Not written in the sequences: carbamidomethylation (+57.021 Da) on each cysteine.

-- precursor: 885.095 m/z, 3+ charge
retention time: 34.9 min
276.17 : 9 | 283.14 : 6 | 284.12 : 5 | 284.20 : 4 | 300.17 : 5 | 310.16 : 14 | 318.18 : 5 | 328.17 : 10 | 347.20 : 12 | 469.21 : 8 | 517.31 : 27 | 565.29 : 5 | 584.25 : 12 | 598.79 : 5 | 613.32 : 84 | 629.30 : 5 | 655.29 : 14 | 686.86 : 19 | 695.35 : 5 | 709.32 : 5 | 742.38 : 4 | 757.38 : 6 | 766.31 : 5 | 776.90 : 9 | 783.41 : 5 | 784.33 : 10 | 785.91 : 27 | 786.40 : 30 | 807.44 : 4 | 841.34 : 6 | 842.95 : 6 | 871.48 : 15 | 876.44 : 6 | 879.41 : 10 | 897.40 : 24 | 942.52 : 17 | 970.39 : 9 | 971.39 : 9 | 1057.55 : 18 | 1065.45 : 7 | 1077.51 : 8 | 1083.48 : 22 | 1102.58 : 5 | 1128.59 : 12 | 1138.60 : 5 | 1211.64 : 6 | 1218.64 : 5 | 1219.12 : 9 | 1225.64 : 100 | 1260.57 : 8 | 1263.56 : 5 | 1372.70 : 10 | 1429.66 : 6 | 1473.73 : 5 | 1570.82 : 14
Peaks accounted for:
mz,ion
276.17,y2+
283.14,internal PQG
284.12,b3+
347.20,y3+
517.31,y5+
584.25,internal PQGWD
613.32,y10++
655.29,b6+
686.86,y11++
776.90,y13-H2O++
785.91,y13++
841.34,b8+
871.48,y6+
879.41,precursor-NH3+++
942.52,y7+
970.39,b9+
971.39,b9+ isotope
1057.55,y8+
1065.45,b10-H2O+
1083.48,b10+
1128.59,y9+
1225.64,y10+
1263.56,b12-H2O+
1372.70,y11+
1473.73,y12+
1570.82,y13+
Candidates, best first:
* DAPQGWDAELPTFPADAK[+226.0776]GLATR - 0.90
PTMs: biotinylation on K18
Chemical formula: C118H177N31O37S
Calculated monoisotopic mass: 2652.2642 Da
Bonds covered: 15 of 22
Measured neutral mass: 2652.263 Da

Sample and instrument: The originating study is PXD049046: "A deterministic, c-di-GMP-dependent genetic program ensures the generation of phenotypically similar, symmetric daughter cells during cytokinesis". Sampled organism(s): Myxococcus xanthus. The study asks how the diguanylate cyclase DmxA is recruited to the cell division site in Myxococcus xanthus and how its cytokinesis-timed c-di-GMP burst yields phenotypically similar daughter cells. Proximity labelling with miniTurbo-tagged baits (DmxA, FtsK) versus an sfGFP-miniTurbo control was used in cephalexin-treated cells to find divisome partners. Conditions of this sample: material: cells; treatment: biotin 100 µM and cephalexin 35 µg/ml; time: 4 h; medium: 1% CTT liquid medium; extract: streptavidin enrichment of biotinylated proteins, on-bead tryptic digest. Proteolytic enzyme: trypsin. The measurements used Orbitrap Exploris 480 as the mass spectrometer and HCD for fragmentation.